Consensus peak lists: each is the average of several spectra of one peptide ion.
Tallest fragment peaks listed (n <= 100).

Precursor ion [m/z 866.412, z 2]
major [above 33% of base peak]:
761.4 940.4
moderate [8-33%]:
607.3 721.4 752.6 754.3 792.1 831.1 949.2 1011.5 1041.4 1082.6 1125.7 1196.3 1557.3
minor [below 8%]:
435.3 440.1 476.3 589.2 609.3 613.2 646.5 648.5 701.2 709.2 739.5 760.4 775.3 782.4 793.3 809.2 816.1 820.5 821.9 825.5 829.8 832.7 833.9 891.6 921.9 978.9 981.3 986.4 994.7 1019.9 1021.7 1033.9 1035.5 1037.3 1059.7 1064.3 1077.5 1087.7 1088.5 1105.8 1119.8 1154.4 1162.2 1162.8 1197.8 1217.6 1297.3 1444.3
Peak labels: 435.3 (y3), 589.2 (y5-H2O), 607.3 (y5), 648.5 (y11^2+), 721.4 (b7), 752.6 (y13-H2O^2+), 754.3 (y6), 761.4 (y13^2+), 775.3 (b8-NH3), 792.1 (b8), 940.4 (y7), 1011.5 (y8), 1082.6 (y9), 1125.7 (b10), 1196.3 (y10)
Match: Q(-17.03)VPEVNAAWM(+15.99)GDFIR (prob. 0.99)
Theoretical neutral mass: 1730.8086 Da
Protein match: Dihydrolipoyllysine-residue acetyltransferase component of pyruvate dehydrogenase complex, mitochondrial (lat1, O59816)
Location: 325-339
Organism: Schizosaccharomyces pombe
Residues the ladder does not order: Q1-V2, P3-E4, G11-D12, F13-R15

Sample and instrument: Source organism: Schizosaccharomyces pombe. Fragmented by CID. Fragment m/z values are accurate only to about 0.5.